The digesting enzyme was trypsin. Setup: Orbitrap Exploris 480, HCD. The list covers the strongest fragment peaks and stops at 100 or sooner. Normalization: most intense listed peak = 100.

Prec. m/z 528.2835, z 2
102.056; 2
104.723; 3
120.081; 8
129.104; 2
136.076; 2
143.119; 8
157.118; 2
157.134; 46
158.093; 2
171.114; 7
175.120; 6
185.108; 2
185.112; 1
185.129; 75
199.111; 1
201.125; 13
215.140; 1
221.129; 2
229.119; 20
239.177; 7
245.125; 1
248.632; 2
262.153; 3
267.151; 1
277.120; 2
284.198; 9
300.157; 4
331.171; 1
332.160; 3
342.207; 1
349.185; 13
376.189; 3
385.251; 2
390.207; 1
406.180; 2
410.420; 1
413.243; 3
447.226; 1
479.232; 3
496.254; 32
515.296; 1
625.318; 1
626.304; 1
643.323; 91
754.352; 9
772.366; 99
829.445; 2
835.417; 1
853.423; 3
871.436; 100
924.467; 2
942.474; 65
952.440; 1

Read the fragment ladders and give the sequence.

Taking the precursor at m/z 528.2835 with its charge of 2+, we get a neutral mass of 1054.552 Da.

y ladder (C-terminus first), start = water + proton (19.018):
y1 175.120: +156.102 = R
y2 262.153: +87.033 = S
y3 349.185: +87.032 = S
y4 496.254: +147.069 = F
y5 643.323: +147.069 = F
y6 772.366: +129.043 = E
y7 871.436: +99.070 = V
y8 942.474: +71.038 = A
Remaining mass between the last y ion and MH+: 113.09 = L/I

b series, reading in from the N-terminus, initial value a proton (1.007):
b2 185.129: +184.122 = possibly A + L/I
b3 284.198: +99.069 = V
b4 413.243: +129.045 = E

The peptide matched here is IAVEFFSSR; its mass is calculated as 1054.545 Da. Caveat: nothing in these steps tells L from I.

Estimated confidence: 99%
What each peak is: 102.056 = imm E, 120.081 = imm F, 143.119 = int(AV-CO), 157.134 = a2, 158.093 = y1-NH3, 171.114 = int(AV), 175.120 = y1, 185.129 = b2, 201.125 = int(VE-CO), 229.119 = int(VE), 245.125 = y2-NH3, 248.632 = y4^2, 262.153 = y2, 277.120 = int(EF), 284.198 = b3, 300.157 = int(AVE), 331.171 = y3-H2O, 332.160 = y3-NH3, 349.185 = y3, 376.189 = int(VEF), 413.243 = b4, 447.226 = int(AVEF), 479.232 = y4-NH3, 496.254 = y4, 625.318 = y5-H2O, 643.323 = y5, 754.352 = y6-H2O, 772.366 = y6, 853.423 = y7-H2O, 871.436 = y7, 924.467 = y8-H2O, 942.474 = y8